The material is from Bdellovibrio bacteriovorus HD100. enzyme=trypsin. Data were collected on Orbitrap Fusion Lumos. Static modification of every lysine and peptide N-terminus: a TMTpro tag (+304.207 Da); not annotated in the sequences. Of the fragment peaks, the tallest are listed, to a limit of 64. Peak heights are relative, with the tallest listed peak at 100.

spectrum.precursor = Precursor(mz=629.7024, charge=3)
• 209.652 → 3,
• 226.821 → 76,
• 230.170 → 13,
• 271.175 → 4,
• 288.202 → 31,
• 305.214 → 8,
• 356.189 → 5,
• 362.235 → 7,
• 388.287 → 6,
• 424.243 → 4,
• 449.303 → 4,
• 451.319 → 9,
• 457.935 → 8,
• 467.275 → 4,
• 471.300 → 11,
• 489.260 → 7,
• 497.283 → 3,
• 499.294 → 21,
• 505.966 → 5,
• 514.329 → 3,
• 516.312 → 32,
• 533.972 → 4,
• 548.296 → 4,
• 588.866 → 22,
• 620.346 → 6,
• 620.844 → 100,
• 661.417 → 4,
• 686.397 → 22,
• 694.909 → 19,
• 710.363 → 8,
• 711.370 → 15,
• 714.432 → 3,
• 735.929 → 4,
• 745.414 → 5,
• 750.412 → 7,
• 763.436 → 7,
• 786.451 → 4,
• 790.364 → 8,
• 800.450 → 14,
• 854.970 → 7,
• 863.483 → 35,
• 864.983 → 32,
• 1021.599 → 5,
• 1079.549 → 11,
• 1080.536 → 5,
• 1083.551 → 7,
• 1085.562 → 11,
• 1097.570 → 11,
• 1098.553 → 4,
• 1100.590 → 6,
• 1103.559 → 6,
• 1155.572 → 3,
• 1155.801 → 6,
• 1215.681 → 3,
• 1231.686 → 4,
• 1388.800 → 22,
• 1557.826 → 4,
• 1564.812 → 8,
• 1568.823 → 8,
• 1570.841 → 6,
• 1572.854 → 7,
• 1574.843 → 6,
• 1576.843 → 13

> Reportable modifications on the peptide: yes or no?
No.

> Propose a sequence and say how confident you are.
GHPDLKDVEIR
Confidence: almost certain, 99%

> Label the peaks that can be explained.
271.18 is y2-NH3+, 288.20 is y2+, 305.21 is whole tag, 356.19 is b4++, 362.24 is b1+, 471.30 is a2+, 499.29 is b2+, 516.31 is y4+, 588.87 is y7++, 661.42 is internal-DLK, 686.40 is b7++, 694.91 is y9++, 711.37 is b4+, 735.93 is b8++, 763.44 is y10++, 800.45 is b9++, 1388.80 is y9+

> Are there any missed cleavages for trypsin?
The chain stayed uncut after K6, which makes 1.

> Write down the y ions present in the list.
y2, y4, y7, y9 and y10.

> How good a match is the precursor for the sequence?
Calculated m/z 629.7030 implies an error of -0.9 ppm.

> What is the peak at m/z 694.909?
The ion y9++ accounts for m/z 694.909: the last 9 residues (PDLKDVEIR), charge 2+.